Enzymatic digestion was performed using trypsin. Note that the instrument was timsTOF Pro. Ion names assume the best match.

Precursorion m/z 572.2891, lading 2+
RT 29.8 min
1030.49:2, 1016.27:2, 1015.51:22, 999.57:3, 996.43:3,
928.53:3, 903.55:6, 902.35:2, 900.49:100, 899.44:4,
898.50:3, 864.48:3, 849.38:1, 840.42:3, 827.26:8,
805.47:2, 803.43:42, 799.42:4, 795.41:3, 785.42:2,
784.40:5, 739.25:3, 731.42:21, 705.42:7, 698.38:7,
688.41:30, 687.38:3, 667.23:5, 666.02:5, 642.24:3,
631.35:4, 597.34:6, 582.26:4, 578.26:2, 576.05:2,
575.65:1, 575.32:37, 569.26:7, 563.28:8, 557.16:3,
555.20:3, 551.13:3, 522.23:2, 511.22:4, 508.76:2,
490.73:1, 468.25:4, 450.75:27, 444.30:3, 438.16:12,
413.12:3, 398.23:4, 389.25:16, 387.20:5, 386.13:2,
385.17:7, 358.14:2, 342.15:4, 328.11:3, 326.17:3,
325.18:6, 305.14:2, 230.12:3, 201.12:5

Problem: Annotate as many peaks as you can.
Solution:
- 389.25: y3 +LTR
- 575.32: y4 +W
- 688.41: y5 +L
- 803.43: y6 +D
- 900.49: y7 +P
- 450.75: y7++
- 1015.51: y8 +D
- 569.26: b6
- 785.42: y6-H2O
- 438.16: b5-H2O
- 563.28: precursor-H2O++

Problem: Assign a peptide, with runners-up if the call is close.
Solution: GADPDLWLTR
Estimated probability: 99%

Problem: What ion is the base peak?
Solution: m/z 900.49 is y7: the last 7 residues (PDLWLTR), charge 1+.

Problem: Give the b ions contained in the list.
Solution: b6.

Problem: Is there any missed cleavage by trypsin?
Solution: Missed sites: 0.